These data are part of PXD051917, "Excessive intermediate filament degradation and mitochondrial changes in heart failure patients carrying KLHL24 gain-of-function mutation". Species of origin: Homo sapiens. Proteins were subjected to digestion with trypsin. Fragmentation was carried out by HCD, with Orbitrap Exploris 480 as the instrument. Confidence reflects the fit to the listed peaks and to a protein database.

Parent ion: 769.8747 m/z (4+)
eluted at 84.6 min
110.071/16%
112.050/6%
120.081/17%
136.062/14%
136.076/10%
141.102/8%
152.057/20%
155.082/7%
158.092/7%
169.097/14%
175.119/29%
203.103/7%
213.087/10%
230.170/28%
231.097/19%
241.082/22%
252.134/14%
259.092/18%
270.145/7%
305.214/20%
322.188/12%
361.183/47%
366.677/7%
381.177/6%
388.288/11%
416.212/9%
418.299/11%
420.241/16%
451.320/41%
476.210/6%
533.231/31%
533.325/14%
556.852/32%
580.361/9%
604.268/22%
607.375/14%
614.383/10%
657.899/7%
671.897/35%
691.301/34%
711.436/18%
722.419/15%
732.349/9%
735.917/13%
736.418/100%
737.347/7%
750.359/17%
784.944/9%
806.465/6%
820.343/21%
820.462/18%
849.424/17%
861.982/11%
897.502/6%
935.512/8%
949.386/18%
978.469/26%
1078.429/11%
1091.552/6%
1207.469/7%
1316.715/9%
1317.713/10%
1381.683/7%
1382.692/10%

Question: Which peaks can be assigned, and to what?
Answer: y1 +R = 175.119 | y3 +GE = 361.183 | y4 +D = 476.210 | y5 +G = 533.231 | y6 +A = 604.268 | y7 +S = 691.301 | y8 +E = 820.343 | y9 +E = 949.386 | y10 +E = 1078.429 | y11 +E = 1207.469 | b1 +(+304.21)-D = 420.241 | b2 +L = 533.325 | b4^2 +FK(+304.21) = 556.852 | b5^2 +T = 607.375 | b6^2 +E = 671.897 | b7^2 +E = 736.418 | b8^2 +P = 784.944 | b9^2 +A = 820.462 | b11^2 +TE = 935.512 | y1-NH3 = 158.092 | b10-H2O^2 = 861.982 | internal PA-CO = 141.102 | internal PA = 169.097 | internal TE-CO = 203.103 | internal TE-H2O = 213.087 | internal TE = 231.097 | internal EE-H2O = 241.082 | internal PAT-H2O = 252.134 | internal EE = 259.092 | internal PAT = 270.145 | immonium F = 120.081 | intact tag = 305.214

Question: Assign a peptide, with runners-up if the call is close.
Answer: (+304.21)-DLFK(+304.21)TEEPATEEEEESAGDGER 99%
Probably co-isolated: (+304.21)-DENSVELTM(+15.99)AEGPYK(+304.21) [z=3] - y1 = 451.320 | y2 = 614.383 | y3 = 711.436 | b4 = 750.359 | b5 = 849.424 | y5 = 897.502 | b6 = 978.469 | b7 = 1091.552